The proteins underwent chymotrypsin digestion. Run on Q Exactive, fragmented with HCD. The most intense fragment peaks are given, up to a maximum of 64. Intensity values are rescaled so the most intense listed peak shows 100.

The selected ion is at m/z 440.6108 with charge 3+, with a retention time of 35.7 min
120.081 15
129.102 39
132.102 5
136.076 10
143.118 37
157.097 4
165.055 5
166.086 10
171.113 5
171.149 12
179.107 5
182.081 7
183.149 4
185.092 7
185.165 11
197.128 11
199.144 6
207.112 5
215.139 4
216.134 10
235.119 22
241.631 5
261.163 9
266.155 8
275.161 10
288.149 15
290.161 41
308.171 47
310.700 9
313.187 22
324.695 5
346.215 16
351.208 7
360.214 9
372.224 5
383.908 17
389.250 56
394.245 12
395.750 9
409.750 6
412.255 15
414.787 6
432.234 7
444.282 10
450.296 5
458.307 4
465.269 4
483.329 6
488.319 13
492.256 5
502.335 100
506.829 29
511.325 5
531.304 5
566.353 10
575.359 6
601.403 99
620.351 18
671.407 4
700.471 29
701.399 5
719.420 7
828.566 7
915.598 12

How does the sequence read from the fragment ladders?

The precursor ion (m/z 440.6108, charge 3+) has a neutral mass of 1318.811 Da.

y series | from C-terminus | start H2O + H+ (19.018):
y1 132.102: +113.084 = L/I
y3 389.250: +257.148 = possibly E + K, or R + T (order not shown)
y4 502.335: +113.085 = L/I
y5 601.403: +99.068 = V
y6 700.471: +99.068 = V
y7 828.566: +128.095 = K
y8 915.598: +87.032 = S
The whole peptide (MH+) lies 404.22 above the last y ion, matching a gap of unknown composition

b ladder (N-terminus first), start = proton (1.007):
b2 171.113: +170.106 = possibly A + V, or G + L/I (order not shown)
b3 308.171: +137.058 = H
b5 492.256: +184.085 = possibly P + S (order not shown)
b6 620.351: +128.095 = K
b7 719.420: +99.069 = V

b 308.171 plus y 915.598 differs from the neutral mass plus two protons by 97.06 = P

Together the steps give [170.106 Da]HPSKVVL[257.148 Da]L, with each open stretch written as its mass. I and L are not distinguished.

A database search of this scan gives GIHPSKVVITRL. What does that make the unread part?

- GI: calculated 170.106, observed 170.106
- TR: calculated 257.149, observed 257.148
Its calculated mass is 1318.809 Da, and the precursor gives 1318.811.

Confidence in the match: 99%
Peak labels: [(132.102, "y1+"), (389.250, "y3+"), (502.335, "y4+"), (601.403, "y5+"), (700.471, "y6+"), (828.566, "y7+"), (414.787, "y7++"), (915.598, "y8+"), (458.307, "y8++"), (506.829, "y9++"), (575.359, "y10++"), (383.908, "y10+++"), (171.113, "b2+"), (308.171, "b3+"), (492.256, "b5+"), (620.351, "b6+"), (719.420, "b7+"), (360.214, "b7++"), (409.750, "b8++"), (372.224, "y3-NH3+"), (566.353, "y10-H2O++"), (290.161, "b3-H2O+"), (351.208, "b7-H2O++"), (143.118, "a2+"), (157.097, "int. PS-CO"), (171.149, "int. VV-CO"), (185.092, "int. PS"), (197.128, "int. IT-H2O"), (199.144, "int. VV"), (215.139, "int. IT"), (216.134, "int. SK"), (235.119, "int. HP"), (313.187, "int. PSK"), (412.255, "int. PSKV"), (511.325, "int. PSKVV")]